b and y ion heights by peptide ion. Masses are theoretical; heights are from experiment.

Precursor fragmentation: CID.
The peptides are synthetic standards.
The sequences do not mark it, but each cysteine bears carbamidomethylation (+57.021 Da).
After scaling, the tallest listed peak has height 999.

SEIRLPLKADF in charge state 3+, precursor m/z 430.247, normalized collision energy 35
<pre>
166.086;57 [y1],
217.082;139 [b2],
240.626;2 [y4++],
243.637;19 [b4++],
281.113;3 [y2],
297.168;1 [y5++],
300.179;34 [b5++],
330.166;11 [b3],
345.695;96 [y6++],
348.706;20 [b6++],
352.150;69 [y3],
402.237;37 [y7++],
405.248;7 [b7++],
469.295;2 [b8++],
480.245;74 [y4],
480.287;74 [y8++],
486.267;18 [b4],
504.814;3 [b9++],
536.829;999 [y9++],
562.327;132 [b10++],
593.329;28 [y5],
599.351;45 [b5],
601.351;51 [y10++],
690.382;53 [y6],
696.404;2 [b6],
803.466;1 [y7],
809.488;2 [b7]
</pre>

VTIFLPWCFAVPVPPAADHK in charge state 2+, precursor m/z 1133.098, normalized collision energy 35
<pre>
399.199;16 [y3],
461.276;60 [b4],
470.236;32 [y4],
541.273;36 [y5],
551.306;2 [y11++],
574.360;64 [b5],
624.840;16 [y12++],
638.326;45 [y6],
671.413;53 [b6],
704.856;48 [y13++],
735.378;738 [y7],
797.895;1 [y14++],
834.447;69 [y8],
846.422;284 [y15++],
857.492;38 [b7],
902.964;163 [y16++],
931.500;999 [y9],
976.498;115 [y17++],
1017.523;141 [b8],
1030.568;234 [y10],
1033.040;74 [y18++],
1083.564;185 [y19++],
1101.605;422 [y11],
1164.591;51 [b9],
1235.628;125 [b10],
1248.674;114 [y12],
1334.697;200 [b11],
1408.704;125 [y13],
1431.749;38 [b12],
1530.818;141 [b13],
1594.783;32 [y14],
1691.836;959 [y15],
1724.923;17 [b15],
1795.960;35 [b16],
1804.920;65 [y16],
1951.989;5 [y17],
1982.024;5 [b18]
</pre>

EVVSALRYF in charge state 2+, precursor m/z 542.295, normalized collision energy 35
<pre>
166.086;79 [y1],
229.118;195 [b2],
328.187;118 [b3],
329.150;450 [y2],
335.190;2 [y5++],
378.706;72 [y6++],
415.219;39 [b4],
428.240;368 [y7++],
459.756;75 [b8++],
477.774;3 [y8++],
485.251;701 [y3],
486.256;262 [b5],
598.335;879 [y4],
599.340;333 [b6],
669.372;364 [y5],
755.441;270 [b7],
756.404;999 [y6],
855.472;442 [y7],
918.504;145 [b8],
954.541;2 [y8]
</pre>